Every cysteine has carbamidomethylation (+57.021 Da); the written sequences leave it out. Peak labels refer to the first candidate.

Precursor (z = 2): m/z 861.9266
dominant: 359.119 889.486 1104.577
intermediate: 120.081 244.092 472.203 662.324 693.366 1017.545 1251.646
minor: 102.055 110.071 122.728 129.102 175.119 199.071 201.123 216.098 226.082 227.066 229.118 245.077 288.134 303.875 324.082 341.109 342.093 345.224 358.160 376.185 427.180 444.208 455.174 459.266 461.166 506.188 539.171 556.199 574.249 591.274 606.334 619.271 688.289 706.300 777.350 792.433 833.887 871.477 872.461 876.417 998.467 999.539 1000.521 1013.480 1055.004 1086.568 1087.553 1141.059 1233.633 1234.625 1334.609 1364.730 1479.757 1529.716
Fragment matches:
  175.119 y1 +R
  345.224 y3 +GL
  459.266 y4 +N
  606.334 y5 +F
  693.366 y6 +S
  792.433 y7 +V
  889.486 y8 +P
  1017.545 y9 +Q
  1104.577 y10 +S
  1251.646 y11 +F
  1364.730 y12 +L
  1479.757 y13 +D
  244.092 b2 +NE
  359.119 b3 +D
  472.203 b4 +L
  619.271 b5 +F
  706.300 b6 +S
  871.477 y8-H2O
  872.461 y8-NH3
  999.539 y9-H2O
  1000.521 y9-NH3
  1086.568 y10-H2O
  1087.553 y10-NH3
  1233.633 y11-H2O
  1234.625 y11-NH3
  226.082 b2-H2O
  227.066 b2-NH3
  341.109 b3-H2O
  342.093 b3-NH3
  455.174 b4-NH3
  688.289 b6-H2O
  216.098 a2
  444.208 a4
  591.274 a5
  201.123 internal-DL-CO
  229.118 internal-DL
  245.077 internal-ED
  358.160 internal-EDL
  376.185 internal-DLF
  102.055 imm E
  120.081 imm F
Best candidate: NEDLFSQPVSFNGLR (0.99)
PTMs: none
Calculated mass: 1721.8373 Da
Matched intensity: 85%
Source protein: Bone morphogenetic protein 10 (BMP10, O95393)
Protein positions: 110-124

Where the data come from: Species sampled: Homo sapiens. Sample details: material: right atrium biopsy; clinical group: mitral valve regurgitation; fraction: 9. The peptides come from proteins digested with trypsin. These are HCD spectra acquired on Q Exactive.